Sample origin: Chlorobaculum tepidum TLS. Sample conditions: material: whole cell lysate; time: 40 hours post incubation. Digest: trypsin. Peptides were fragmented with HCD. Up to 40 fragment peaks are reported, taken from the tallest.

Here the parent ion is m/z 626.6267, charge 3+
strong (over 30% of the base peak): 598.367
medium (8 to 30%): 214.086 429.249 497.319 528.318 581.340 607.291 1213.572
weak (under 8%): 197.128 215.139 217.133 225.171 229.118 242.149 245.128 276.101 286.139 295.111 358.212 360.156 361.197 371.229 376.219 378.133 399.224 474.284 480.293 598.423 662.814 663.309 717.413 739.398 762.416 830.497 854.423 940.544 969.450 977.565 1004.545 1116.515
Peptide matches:
- FM(ox)ELQPFDDHQIWR 0.99
PTMs: oxidation on M2
Chemical formula: C86H120N22O24S
Calculated mass: 1876.8567 Da
Mass error: +0.9 ppm
Matched intensity: 17%
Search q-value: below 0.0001
Source protein: GTP 3',8-cyclase (moaA, P59038)
Protein's organism: Chlorobaculum tepidum
Ion assignments:
295.111 b2+
360.156 b3-CH4SO+
361.197 y2+
474.284 y3+
607.291 y9++
739.398 y5+
854.423 y6+
969.450 y7+
1116.515 y8+
1213.572 y9+